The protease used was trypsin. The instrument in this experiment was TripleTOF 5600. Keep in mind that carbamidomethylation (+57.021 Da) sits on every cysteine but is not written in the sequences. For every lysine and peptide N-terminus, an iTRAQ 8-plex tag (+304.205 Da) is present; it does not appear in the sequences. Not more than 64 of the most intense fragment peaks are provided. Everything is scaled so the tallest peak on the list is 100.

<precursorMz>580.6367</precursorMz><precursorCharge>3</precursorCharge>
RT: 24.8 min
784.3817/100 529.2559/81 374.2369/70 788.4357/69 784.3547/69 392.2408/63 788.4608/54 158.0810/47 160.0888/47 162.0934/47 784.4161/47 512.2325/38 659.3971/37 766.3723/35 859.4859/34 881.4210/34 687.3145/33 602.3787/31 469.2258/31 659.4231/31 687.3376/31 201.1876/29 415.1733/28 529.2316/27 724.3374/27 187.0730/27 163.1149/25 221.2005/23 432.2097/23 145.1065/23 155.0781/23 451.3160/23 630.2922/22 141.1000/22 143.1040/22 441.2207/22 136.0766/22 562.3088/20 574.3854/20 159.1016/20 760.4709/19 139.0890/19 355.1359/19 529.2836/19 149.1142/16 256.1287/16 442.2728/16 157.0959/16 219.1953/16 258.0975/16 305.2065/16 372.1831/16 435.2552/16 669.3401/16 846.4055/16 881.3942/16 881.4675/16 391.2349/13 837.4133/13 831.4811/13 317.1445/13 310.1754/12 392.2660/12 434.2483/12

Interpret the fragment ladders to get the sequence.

The precursor at m/z 580.6367 with charge 3+ has a neutral mass of 1738.888 Da.

y-ion ladder, read starting at the C-terminus, from H2O plus a proton (19.018):
y? 432.2097: +413.1919 = an unassigned stretch
y? 529.2559: +97.0462 = P
y? 630.2922: +101.0363 = T
y? 687.3145: +57.0223 = G
y? 784.3817: +97.0672 = P
y? 881.4210: +97.0393 = P
Delta (MH+ - last y): 858.47 = an unassigned stretch

b ladder as read from the N-terminus, with a proton (1.007) as the base:
b1 392.2408: +391.2335 = S with the terminal +304.21
b3 602.3787: +210.1379 = perhaps L/I + P (order unknown)
b4 659.3971: +57.0184 = G
b5 788.4357: +129.0386 = E
b6 859.4859: +71.0502 = A

These singly charged ions give only part of the sequence: S<210.1379>GEAPPGTP<413.1919>.

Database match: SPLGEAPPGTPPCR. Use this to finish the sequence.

PL accounts for the 210.1379 gap (calc. 210.137).
PC(+57.02)R accounts for the 413.1919 gap (calc. 413.185).
Its calculated mass is 1738.898 Da, and the precursor gives 1738.888.

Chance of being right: 99%
Assignments: y3 +PCR = 432.21, y4 +P = 529.26, y5 +T = 630.29, y6 +G = 687.31, y7 +P = 784.38, y8 +P = 881.42, y8++ = 441.22, b1 +S = 392.24, b3 +PL = 602.38, b4 +G = 659.40, b5 +E = 788.44, b6 +A = 859.49, y3-NH3 = 415.17, y4-NH3 = 512.23, y7-H2O = 766.37, a3 = 574.39, a6 = 831.48, int PGT = 256.13